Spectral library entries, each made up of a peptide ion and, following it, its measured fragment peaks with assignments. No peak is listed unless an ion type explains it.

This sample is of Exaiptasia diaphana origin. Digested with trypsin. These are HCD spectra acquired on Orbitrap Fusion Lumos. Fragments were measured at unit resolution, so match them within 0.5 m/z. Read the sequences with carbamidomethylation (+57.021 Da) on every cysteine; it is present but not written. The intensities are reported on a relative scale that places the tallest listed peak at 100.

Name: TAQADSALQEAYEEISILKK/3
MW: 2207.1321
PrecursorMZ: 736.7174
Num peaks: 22
129.15 100 y1-18
136.10 49 Y immonium
145.11 66 a2
147.08 21 y1
173.13 46 b2
275.21 23 y2
301.24 26 b3
388.32 25 y3
501.34 23 y4
588.45 39 y5
701.53 29 y6
782.61 30 y13^2
830.57 29 y7
861.62 23 y15^2
954.79 42 y17^2
959.58 48 y8
1122.71 66 y9
1123.67 36 y9+i
1193.68 41 y10
1194.69 30 y10+i
1322.84 35 y11
1323.79 21 y11+i
ID confidence: secure

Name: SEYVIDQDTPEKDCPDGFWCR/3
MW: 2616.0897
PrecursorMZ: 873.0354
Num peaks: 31
136.10 100 Y immonium
175.12 16 y1
189.10 43 a2
199.21 11 b2-18
217.14 93 b2
335.25 19 y2
380.18 95 b3
381.17 22 b3+i
451.23 12 a4
479.25 26 b4
521.27 20 y3
670.91 19 y10^2
725.41 73 y5
726.40 41 y5+i
784.04 76 y12^2
834.56 42 y13^2
840.45 12 y6
892.15 17 y14^2
937.43 54 y7
938.55 38 y7+i
956.36 30 y15^2
1013.69 62 y16^2
1070.29 72 y17^2
1097.54 53 y8
1098.53 35 y8+i
1119.86 35 y18^2
1212.50 32 y9
1213.56 24 y9+i
1340.63 10 y10
1566.73 16 y12
1567.73 12 y12+i
ID confidence: secure